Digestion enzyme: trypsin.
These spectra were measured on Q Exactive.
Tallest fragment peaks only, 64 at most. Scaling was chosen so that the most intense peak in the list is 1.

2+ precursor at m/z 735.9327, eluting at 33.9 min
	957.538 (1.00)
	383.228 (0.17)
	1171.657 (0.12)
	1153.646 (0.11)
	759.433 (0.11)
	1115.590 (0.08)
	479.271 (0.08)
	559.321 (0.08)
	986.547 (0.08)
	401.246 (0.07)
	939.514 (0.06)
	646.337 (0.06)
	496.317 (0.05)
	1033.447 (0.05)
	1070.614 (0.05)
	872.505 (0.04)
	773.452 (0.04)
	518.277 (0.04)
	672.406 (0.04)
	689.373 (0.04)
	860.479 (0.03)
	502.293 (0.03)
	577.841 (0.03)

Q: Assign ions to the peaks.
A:
| m/z | ion |
|---|---|
| 502.293 | y4 |
| 559.321 | y5 |
| 672.406 | y6 |
| 773.452 | y7 |
| 860.479 | y8 |
| 957.538 | y9 |
| 479.271 | y9^2+ |
| 1070.614 | y10 |
| 1171.657 | y11 |
| 401.246 | b4 |
| 939.514 | y9-H2O |
| 1153.646 | y11-H2O |
| 383.228 | b4-H2O |
| 496.317 | b5-H2O |

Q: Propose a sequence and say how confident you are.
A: SLVTLPSTIGNLQK
Estimated confidence: near certain
Probably mixed in: EVQENILQEIEK (2+, m/z 736.39): y5 646.337, y7 872.505, y8 986.547, y9 1115.590